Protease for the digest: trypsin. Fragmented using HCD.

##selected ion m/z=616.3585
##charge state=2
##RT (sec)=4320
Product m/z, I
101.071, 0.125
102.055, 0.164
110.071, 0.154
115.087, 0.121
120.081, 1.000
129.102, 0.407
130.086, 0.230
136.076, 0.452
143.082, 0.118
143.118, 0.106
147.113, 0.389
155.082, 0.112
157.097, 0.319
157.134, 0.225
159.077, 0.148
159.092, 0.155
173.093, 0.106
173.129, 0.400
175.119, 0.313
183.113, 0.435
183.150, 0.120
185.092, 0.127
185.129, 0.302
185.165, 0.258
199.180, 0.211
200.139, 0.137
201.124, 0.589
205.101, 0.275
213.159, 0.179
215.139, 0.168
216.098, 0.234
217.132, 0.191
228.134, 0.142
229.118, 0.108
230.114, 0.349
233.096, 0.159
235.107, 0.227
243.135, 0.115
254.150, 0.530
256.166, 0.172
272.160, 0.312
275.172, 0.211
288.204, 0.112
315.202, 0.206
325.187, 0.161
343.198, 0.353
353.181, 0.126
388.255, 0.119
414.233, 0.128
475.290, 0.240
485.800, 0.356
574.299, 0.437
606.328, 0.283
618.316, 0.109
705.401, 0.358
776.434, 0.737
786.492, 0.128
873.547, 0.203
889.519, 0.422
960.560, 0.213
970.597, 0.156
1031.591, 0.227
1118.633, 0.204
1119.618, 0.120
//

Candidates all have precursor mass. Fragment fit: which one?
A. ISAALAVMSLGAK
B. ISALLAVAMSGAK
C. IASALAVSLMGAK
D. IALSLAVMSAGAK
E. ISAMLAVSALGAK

The answer is ISAALAVMSLGAK, option A.

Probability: 99%
Ions assigned:
115.087 → internal-AA-CO
129.102 → y1-H2O+
130.086 → y1-NH3+
143.082 → internal-AA
147.113 → y1+
157.134 → internal-AL-CO
159.077 → internal-SA
173.129 → a2+
183.113 → b2-H2O+
185.129 → internal-AL
200.139 → y2-H2O+
201.124 → b2+
230.114 → internal-SAA
254.150 → b3-H2O+
256.166 → internal-AAL
272.160 → b3+
275.172 → y3+
315.202 → a4+
325.187 → b4-H2O+
343.198 → b4+
388.255 → y4+
475.290 → y5+
606.328 → y6+
705.401 → y7+
776.434 → y8+
889.519 → y9+
960.560 → y10+
1031.591 → y11+
1118.633 → y12+